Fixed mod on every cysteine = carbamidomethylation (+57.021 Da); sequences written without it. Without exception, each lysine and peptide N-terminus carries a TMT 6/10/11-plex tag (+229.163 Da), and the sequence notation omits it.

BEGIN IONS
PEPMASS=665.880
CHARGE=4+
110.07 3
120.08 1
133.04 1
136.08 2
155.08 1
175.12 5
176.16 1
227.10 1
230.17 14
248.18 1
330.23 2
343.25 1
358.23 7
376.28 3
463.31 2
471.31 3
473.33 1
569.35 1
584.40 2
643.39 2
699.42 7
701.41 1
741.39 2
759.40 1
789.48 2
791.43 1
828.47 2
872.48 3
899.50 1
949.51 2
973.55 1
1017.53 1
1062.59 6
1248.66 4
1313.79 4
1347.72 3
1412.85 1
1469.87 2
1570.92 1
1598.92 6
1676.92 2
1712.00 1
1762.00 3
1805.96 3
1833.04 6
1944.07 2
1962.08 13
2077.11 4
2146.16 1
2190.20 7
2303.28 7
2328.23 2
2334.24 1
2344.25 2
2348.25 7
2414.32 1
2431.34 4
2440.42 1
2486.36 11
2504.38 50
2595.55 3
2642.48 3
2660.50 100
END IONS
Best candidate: QILDEAGKVGELCAGKER
How sure: near certain, 99%
Molecular formula: C106[13C]12H201N28[15N]3O35S; Theoretical neutral mass: 2659.4936 Da; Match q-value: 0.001; Species: Homo sapiens; Precursor neutral mass: 2659.491 Da; Residues whose order the peaks leave open: G7-K8, A14-E17
Identified fragments: imm C(cam) (133.04) | y1 (175.12) | whole tag (230.17) | a1 (330.23) | b1 (358.23) | b2 (471.31) | b3 (584.40) | b4 (699.42) | y4-17 (701.41) | y5 (789.48) | b5 (828.47) | b6 (899.50) | y6 (949.51) | y7 (1062.59) | y9 (1248.66) | b8 (1313.79) | y10 (1347.72) | b9 (1412.85) | b10 (1469.87) | a11 (1570.92) | b11 (1598.92) | b12 (1712.00) | y12 (1762.00) | y13 (1833.04) | y14-18 (1944.07) | y14 (1962.08) | y15 (2077.11) | y16 (2190.20) | y17 (2303.28) | prec (2660.50)

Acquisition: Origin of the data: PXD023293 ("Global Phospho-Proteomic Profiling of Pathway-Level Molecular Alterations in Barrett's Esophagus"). The sample comes from Homo sapiens. Sample conditions: material: esophageal biopsy; multiplexed: Barrett's esophagus, paired adjacent normal and non-Barrett's control biopsies. Enzymatic digestion was performed using trypsin. Spectra were acquired on Q Exactive HF-X. Peaks come from MaxQuant's processed lists, in which most multiply charged fragments are given as 1+.